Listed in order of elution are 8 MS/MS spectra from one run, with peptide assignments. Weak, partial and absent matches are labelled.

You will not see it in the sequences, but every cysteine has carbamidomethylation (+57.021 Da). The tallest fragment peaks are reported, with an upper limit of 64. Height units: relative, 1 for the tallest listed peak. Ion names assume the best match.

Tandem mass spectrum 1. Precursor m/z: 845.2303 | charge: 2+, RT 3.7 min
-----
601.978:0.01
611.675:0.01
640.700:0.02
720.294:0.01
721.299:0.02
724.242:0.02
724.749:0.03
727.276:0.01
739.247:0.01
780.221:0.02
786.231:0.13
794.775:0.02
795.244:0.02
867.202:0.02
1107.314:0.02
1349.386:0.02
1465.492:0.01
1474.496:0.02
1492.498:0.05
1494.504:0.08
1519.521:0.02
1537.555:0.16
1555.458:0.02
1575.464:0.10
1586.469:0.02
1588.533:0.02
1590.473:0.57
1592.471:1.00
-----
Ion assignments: none made
Peptide: no peptide assigned

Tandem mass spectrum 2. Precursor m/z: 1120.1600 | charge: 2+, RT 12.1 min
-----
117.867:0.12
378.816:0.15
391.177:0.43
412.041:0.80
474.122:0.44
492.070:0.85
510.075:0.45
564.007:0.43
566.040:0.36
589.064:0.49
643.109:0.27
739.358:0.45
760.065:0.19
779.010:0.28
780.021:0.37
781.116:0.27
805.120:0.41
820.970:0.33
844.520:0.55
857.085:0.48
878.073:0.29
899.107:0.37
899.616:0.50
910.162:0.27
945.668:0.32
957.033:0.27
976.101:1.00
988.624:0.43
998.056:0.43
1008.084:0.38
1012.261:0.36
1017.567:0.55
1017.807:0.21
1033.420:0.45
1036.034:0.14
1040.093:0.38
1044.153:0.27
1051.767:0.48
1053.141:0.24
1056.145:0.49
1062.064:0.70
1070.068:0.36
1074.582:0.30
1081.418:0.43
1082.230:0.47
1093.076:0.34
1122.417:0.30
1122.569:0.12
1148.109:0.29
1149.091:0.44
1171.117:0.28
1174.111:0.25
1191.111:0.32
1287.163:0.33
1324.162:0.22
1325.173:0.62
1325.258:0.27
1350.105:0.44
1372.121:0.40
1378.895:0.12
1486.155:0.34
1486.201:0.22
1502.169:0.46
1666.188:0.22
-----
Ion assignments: none made
Peptide: unassigned

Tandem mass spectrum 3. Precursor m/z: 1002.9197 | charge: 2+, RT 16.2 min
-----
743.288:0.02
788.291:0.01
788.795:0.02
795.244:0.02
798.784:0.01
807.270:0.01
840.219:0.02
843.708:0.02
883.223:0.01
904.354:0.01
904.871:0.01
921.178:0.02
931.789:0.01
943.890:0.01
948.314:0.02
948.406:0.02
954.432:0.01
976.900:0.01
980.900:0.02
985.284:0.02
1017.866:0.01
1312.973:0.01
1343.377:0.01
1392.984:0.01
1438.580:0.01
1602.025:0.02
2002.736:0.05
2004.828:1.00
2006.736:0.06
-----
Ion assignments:
| m/z | ion |
|---|---|
| 954.43 | b9 |
| 2004.83 | precursor |
Peptide: SQSRSYSSADSY(+79.97)SSTRR
Match probability: 0.15
Alternative assignments: SQSRSYSSADS(+79.97)YSSTRR 0.10; SQSRSY(+79.97)SSADSYSSTRR 0.05; SQSRSYSSADSYS(+79.97)STRR 0.05
Too few site-determining ions to place the modification firmly.

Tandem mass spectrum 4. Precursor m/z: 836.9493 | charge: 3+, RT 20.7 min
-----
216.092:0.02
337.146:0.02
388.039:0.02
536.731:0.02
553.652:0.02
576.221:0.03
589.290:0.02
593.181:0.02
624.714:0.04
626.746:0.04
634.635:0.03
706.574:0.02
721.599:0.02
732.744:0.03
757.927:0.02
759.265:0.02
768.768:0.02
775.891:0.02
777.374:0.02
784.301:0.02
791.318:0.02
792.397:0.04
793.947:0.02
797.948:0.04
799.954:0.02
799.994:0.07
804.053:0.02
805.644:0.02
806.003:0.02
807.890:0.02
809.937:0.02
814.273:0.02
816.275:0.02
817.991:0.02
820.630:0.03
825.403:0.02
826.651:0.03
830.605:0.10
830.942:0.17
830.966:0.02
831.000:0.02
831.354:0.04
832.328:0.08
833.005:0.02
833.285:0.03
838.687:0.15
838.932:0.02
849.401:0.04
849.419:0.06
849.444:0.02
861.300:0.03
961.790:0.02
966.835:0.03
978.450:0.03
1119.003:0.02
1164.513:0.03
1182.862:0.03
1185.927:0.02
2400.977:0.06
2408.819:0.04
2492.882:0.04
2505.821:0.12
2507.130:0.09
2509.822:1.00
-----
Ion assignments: none made
Peptide: none found

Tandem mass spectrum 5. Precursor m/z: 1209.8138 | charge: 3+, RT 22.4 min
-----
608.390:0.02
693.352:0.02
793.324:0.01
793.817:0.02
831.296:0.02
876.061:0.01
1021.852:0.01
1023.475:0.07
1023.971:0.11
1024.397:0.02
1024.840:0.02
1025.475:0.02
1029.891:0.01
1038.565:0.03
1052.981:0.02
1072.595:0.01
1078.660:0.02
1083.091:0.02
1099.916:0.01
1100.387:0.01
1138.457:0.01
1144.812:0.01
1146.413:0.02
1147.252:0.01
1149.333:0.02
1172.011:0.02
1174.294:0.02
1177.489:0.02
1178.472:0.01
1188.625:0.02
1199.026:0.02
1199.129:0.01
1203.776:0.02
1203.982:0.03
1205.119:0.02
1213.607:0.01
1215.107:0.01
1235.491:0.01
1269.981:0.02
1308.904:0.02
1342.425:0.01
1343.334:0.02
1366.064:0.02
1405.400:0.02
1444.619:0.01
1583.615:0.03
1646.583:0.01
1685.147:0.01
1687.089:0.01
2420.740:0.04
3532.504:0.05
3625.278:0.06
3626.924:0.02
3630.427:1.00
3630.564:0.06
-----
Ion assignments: none made
Peptide: none found

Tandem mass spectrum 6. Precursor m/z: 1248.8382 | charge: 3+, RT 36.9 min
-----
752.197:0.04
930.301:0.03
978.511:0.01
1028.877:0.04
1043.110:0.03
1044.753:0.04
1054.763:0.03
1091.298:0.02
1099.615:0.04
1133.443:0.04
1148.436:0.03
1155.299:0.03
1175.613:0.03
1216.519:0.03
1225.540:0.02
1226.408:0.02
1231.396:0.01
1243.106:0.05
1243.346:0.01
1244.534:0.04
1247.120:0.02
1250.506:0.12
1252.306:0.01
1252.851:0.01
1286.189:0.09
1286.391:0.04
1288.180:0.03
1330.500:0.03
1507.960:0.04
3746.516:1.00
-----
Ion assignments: none made
Peptide: none found

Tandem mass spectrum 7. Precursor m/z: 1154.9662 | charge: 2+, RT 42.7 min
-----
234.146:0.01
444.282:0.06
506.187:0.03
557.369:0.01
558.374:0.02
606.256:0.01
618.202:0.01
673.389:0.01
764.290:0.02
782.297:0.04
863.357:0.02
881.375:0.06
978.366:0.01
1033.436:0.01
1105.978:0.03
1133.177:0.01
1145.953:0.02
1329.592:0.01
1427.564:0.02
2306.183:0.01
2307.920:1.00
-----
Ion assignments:
| m/z | ion |
|---|---|
| 234.15 | y2 |
| 444.28 | y4 |
| 557.37 | y5 |
| 1427.56 | y12 |
| 506.19 | b5 |
| 782.30 | b7 |
| 881.38 | b8 |
| 1329.59 | y12-H3PO4 |
| 764.29 | b7-H2O |
| 863.36 | b8-H2O |
| 1145.95 | precursor-NH3++ |
| 2307.92 | precursor |
| 558.37 | y5 M+1 |
Peptide: GGEFDEFVNDDT(+79.97)DDDLPISK with an M+1 precursor
Match probability: 0.90
Chemical formula: C95H139N22O43P
Bond coverage: 6 of 19

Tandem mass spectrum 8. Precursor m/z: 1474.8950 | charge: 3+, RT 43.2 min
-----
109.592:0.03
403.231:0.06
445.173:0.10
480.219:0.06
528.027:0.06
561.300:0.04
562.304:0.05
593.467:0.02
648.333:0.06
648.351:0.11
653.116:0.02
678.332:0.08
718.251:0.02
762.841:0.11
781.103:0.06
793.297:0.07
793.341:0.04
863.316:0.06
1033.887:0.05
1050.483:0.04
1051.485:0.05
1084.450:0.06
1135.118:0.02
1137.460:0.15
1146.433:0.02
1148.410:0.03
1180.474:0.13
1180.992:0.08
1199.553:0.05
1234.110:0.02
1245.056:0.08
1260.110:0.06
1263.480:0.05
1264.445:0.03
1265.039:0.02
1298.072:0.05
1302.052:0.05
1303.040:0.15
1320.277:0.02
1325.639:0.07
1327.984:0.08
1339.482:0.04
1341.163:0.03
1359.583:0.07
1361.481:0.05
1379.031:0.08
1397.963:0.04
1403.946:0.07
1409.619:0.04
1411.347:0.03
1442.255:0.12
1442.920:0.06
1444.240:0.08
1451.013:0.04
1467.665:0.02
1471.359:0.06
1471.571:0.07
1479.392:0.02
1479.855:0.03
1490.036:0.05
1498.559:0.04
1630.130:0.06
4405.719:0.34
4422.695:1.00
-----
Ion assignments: none made
Peptide: unknown

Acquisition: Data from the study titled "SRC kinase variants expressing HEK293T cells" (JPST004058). The sample is from Homo sapiens. HEK293T cells expressing GFP-fused SRC kinase domain variants were compared with GFP-only control cells. Phosphopeptides were enriched and analysed by phosphoproteomics to study the effects of the variants. Conditions of this sample: strain: HEK293T; material: cell lysate; extract: TiO2 phosphopeptide enrichment. Digestion enzyme: trypsin.